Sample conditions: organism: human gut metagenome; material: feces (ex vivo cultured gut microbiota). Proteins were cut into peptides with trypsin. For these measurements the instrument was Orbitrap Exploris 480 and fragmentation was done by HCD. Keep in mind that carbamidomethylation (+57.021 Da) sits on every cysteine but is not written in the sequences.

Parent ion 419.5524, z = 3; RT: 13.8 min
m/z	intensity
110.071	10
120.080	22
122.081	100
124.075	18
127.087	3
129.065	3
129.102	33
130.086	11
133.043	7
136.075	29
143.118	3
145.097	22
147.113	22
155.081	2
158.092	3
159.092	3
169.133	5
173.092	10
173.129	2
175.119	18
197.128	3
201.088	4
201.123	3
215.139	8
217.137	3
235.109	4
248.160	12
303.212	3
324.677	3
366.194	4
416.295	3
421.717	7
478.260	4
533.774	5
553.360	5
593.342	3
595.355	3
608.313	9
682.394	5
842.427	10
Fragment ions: y(1) +R = 175.119, y(2) +K = 303.212, y(3) +L = 416.295, y(4) +H = 553.360, y(5) +E = 682.394, y(6) +C = 842.427, y(6)++ = 421.717, y(7)++ +I = 478.260, b(2) +TA = 173.092, y(1)-NH3 = 158.092, y(8)-H2O++ = 533.774, b(2)-H2O = 155.081, a(2) = 145.097, imm(H) = 110.071, imm(C(cam)) = 133.043
Peptide: TAEICEHLKR, probability 0.99
Chemical formula: C52H89N17O17S
Error: +0.8 ppm
Bonds covered: 8 of 9
Precursor neutral mass: 1255.635 Da